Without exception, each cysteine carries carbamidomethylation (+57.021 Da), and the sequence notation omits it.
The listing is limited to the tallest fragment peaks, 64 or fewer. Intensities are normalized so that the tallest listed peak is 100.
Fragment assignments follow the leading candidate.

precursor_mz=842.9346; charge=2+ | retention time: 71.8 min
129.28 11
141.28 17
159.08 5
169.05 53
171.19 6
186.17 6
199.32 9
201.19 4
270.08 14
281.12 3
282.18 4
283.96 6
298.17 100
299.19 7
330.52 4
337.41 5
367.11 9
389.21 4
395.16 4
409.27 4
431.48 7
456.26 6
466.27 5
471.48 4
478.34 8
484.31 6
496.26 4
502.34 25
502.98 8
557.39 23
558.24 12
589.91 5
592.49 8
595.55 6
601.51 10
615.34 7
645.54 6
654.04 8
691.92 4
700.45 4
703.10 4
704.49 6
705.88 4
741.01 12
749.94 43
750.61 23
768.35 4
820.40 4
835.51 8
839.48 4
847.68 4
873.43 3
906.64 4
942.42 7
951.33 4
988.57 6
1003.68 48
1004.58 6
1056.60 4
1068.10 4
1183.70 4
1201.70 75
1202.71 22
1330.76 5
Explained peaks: 389.21 = y3 +LEK, 557.39 = y5 +PA, 704.49 = y6 +F, 835.51 = y7 +M, 906.64 = y8 +A, 1003.68 = y9 +P, 502.34 = y9++, 1201.70 = y11 +PT, 601.51 = y11++, 1330.76 = y12 +E, 749.94 = y14++ +PA, 484.31 = b5, 129.28 = y1-H2O, 1183.70 = y11-H2O, 741.01 = y14-H2O++, 169.05 = b2-H2O, 337.41 = b4-H2O, 466.27 = b5-H2O, 159.08 = a2, 456.26 = a5, 1004.58 = y9 isotope, 1202.71 = y11 isotope
Best hit: SVPAEPTPAMFPALEK, very high
Chemical formula: C77H121N17O23S
Precursor mass error: +0.3 ppm
Matched intensity: 52%
Bond coverage: 9 of 15
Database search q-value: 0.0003
Source protein: Aminotransferase (BK022_11940, A0A1S1P5F4)
Location: 142-157
Species: Methylorubrum extorquens
Residues whose order the peaks leave open: S1-V2, P3-A4, P6-T7, P12-A13, L14-K16

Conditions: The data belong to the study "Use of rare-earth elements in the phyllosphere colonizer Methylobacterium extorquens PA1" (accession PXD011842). Taxonomy: Methylorubrum extorquens PA1. Proteins were proteolysed with trypsin. Note that the data were acquired on Orbitrap Fusion with HCD fragmentation. The fragment scans are low resolution (about ±0.5 m/z).